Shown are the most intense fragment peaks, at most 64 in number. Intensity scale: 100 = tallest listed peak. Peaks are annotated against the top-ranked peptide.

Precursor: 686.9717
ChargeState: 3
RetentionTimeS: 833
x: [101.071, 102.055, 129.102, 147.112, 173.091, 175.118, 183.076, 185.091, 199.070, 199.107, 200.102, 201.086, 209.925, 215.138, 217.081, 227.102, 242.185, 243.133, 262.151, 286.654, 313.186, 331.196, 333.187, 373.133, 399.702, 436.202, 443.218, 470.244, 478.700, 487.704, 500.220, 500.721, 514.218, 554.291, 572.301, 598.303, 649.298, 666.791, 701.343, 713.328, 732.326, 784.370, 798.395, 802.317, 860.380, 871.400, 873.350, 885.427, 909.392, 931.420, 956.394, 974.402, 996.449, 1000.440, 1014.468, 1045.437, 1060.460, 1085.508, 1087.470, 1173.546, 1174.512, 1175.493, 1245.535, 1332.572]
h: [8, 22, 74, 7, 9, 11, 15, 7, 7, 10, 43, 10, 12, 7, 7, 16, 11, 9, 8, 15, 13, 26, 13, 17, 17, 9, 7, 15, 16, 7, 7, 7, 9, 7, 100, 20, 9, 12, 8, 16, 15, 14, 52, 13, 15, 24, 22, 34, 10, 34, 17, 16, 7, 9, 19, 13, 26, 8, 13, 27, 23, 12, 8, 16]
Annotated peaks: 102.055 = imm E, 129.102 = y1-H2O, 147.112 = y1, 173.091 = internal-AT, 183.076 = internal-AE-H2O, 185.091 = b3-H2O²⁺, 199.070 = internal-ES-H2O, 199.107 = internal-PE-CO, 201.086 = internal-AE, 217.081 = internal-ES, 227.102 = internal-PE, 286.654 = y6²⁺, 313.186 = y3-H2O, 331.196 = y3, 399.702 = y8²⁺, 443.218 = y9²⁺, 478.700 = b10-H2O²⁺, 487.704 = b10²⁺, 514.218 = b11-H2O²⁺, 554.291 = y6-H2O, 572.301 = y6, 649.298 = y14-NH3²⁺, 701.343 = y7, 798.395 = y8, 802.317 = b8, 873.350 = b9, 885.427 = y9, 956.394 = b10-H2O, 974.402 = b10, 1014.468 = y10, 1045.437 = b11, 1085.508 = y11
Rank 1: KEEDGEGGATAESPEPGSPSK
P(correct): 99%
Not ruled out: none close
Mods: none
Chemical formula: C83H131N23O38
Precursor error: -4.5 ppm
Explained intensity: 56%
Protein match: Alpha-adducin-like (LOC116296815, A0A6P8HWJ8)
Residues: 576-596
Neutral mass: 2057.893 Da

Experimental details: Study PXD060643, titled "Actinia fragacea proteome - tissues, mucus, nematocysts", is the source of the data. Sample: Actinia fragacea. Conditions of this sample: extract: SDT buffer protein extract, trypsin digest. Cleaved with trypsin. Run on Q Exactive HF, fragmented with HCD.